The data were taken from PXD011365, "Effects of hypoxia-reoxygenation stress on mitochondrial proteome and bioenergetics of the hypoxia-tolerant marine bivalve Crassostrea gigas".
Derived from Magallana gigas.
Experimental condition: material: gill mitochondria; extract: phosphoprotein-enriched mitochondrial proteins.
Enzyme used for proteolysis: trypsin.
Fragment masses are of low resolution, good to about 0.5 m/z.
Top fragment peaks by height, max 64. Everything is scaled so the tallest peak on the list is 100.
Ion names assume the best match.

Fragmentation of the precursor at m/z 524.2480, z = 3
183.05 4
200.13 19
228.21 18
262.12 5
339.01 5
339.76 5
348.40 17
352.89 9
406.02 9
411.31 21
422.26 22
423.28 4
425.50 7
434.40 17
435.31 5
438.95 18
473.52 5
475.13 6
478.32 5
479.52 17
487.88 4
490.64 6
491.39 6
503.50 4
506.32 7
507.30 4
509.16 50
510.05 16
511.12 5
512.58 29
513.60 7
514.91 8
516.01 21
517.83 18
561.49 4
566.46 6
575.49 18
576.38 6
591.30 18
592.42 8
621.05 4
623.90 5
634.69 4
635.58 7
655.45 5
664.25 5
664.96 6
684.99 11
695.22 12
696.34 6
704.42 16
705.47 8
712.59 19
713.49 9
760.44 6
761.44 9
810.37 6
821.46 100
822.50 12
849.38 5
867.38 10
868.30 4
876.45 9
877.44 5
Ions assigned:
* 262.12 = y2
* 422.26 = y3
* 509.16 = y4
* 695.22 = y5
* 348.40 = y5^2
* 810.37 = y6
* 406.02 = y6^2
* 867.38 = y7
* 434.40 = y7^2
* 490.64 = y8^2
* 478.32 = b4
* 591.30 = b5
* 704.42 = b6
* 352.89 = b6^2
* 761.44 = b7
* 876.45 = b8
* 438.95 = b8^2
* 575.49 = b10^2
* 655.45 = b11^2
* 849.38 = y7-H2O
* 423.28 = y3 M+1
* 510.05 = y4 M+1
* 592.42 = b5 M+1
* 696.34 = y5 M+1
* 705.47 = b6 M+1
* 868.30 = y7 M+1
* 877.44 = b8 M+1
Best hit: KYGEILGDWSC[+57.0215]SR (prob. 99%)
Mods: carbamidomethylation on C11
Molecular formula: C68H103N19O22S
Precursor error: -1.5 ppm
Backbone bonds with an ion: 8 of 12
Taxon: Magallana gigas
Residues the ladder does not order: K1-E4, S12-R13